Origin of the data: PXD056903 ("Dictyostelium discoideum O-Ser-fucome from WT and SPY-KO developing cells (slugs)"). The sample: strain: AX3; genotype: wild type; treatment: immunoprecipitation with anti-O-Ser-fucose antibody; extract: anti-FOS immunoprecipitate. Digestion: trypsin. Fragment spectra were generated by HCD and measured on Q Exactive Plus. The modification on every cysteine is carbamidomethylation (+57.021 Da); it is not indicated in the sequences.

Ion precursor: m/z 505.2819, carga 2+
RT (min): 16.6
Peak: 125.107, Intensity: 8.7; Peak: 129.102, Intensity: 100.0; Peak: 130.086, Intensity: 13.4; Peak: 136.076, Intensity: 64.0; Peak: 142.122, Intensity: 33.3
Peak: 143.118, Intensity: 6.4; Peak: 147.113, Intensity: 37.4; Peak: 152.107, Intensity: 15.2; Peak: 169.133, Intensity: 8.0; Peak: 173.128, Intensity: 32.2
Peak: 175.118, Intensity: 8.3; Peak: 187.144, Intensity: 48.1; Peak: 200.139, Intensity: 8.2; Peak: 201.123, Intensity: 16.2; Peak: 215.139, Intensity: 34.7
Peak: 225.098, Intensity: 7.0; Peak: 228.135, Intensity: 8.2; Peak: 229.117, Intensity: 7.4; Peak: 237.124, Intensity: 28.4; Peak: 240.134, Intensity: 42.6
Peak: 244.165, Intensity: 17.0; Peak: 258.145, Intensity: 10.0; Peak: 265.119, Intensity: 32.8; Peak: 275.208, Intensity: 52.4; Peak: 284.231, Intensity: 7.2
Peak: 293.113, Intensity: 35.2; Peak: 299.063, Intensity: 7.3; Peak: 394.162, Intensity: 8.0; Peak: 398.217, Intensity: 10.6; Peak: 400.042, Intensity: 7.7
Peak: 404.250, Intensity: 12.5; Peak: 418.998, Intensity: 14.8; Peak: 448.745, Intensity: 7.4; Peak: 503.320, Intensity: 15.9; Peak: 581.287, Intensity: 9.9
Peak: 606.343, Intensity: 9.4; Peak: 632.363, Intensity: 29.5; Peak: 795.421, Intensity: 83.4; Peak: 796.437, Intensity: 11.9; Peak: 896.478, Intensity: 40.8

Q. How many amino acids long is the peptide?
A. A total of 8 residues.

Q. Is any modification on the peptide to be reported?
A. No modifications to list.

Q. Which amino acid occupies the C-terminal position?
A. K, lysine.

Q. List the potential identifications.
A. LTYEVEKK
Probability correct: 99%

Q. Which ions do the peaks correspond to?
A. 129.102 -> y1-18; 130.086 -> y1-17; 136.076 -> imm(Y); 147.113 -> y1; 187.144 -> a2; 201.123 -> internal-EV-28; 215.139 -> b2; 229.117 -> internal-EV; 237.124 -> internal-TY-28; 240.134 -> internal-EK-18; 258.145 -> internal-EK; 265.119 -> internal-TY; 275.208 -> y2; 293.113 -> internal-YE; 394.162 -> internal-TYE; 398.217 -> y6(2+); 404.250 -> y3; 448.745 -> y7(2+); 503.320 -> y4; 632.363 -> y5; 795.421 -> y6; 896.478 -> y7

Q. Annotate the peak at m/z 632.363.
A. m/z 632.363 is assigned as y5, that is, the last 5 residues (EVEKK), charge 1+.

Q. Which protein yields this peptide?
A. Small ribosomal subunit protein eS7 (rps7, Q54I41), residues 77 to 84.

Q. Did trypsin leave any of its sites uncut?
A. 1: after K7.